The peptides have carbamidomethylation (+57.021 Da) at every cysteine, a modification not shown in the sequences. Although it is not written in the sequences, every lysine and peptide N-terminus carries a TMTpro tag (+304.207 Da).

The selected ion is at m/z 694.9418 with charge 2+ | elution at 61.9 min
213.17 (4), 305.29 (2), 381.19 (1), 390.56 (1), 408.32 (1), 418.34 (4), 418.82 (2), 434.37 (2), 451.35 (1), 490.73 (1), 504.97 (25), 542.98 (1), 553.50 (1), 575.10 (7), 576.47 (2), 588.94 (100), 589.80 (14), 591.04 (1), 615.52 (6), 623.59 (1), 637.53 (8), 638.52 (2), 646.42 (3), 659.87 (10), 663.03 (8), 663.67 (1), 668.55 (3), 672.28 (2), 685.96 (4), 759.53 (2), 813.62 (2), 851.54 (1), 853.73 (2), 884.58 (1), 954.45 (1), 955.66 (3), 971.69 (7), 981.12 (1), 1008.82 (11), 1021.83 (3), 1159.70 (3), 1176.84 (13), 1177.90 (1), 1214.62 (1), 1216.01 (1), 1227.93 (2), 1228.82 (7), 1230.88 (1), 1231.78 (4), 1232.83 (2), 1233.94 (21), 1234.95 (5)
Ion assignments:
213.17	y2
971.69	y7
418.34	b1
1008.82	b4
504.97	b4++
1176.84	b6
588.94	b6++
637.53	b7++
1159.70	b6-NH3
685.96	prec-H2O++
1177.90	b6 M+1
Suggested sequence: LSAKPAPP
Confidence: 0.99
Modifications: only the fixed ones
Theoretical neutral mass: 1387.8684 Da
Error: +0.4 ppm
Cleavages seen: 4 of 7
Termini: one end was not made by the enzyme
Order taken from the database: S2-K4, P5-A6

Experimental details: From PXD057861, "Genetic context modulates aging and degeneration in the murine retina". Origin (species): Mus musculus. Conditions of this sample: material: retina; mixed conditions: nine mouse strains at 4, 12 and 18 months, both sexes, plus pooled carrier channel. Enzymatic digestion was performed using trypsin. Precursors were fragmented using CID; instrument: Orbitrap Eclipse. Fragment tolerance: 0.5 m/z.